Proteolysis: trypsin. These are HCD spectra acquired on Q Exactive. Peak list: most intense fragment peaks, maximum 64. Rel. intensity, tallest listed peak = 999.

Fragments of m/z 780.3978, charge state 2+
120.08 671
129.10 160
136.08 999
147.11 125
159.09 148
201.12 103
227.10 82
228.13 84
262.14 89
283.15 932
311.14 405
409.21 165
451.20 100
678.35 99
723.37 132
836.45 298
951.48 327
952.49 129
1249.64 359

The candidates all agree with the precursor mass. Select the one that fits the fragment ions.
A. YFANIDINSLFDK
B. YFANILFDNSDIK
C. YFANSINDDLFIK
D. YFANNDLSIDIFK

A. Matched b and y ions stand at 8 for A, 4 for B, 3 for C and 3 for D.

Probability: 99%
Matched peaks: 136.08 -> immonium Y | 283.15 -> a2 | 120.08 -> immonium F | 311.14 -> b2 | 1249.64 -> y11 | 951.48 -> b8 | 836.45 -> y7 | 409.21 -> y3 | 129.10 -> y1-18 | 723.37 -> y6 | 147.11 -> y1 | 201.12 -> internal SL | 262.14 -> y2 | 228.13 -> internal NI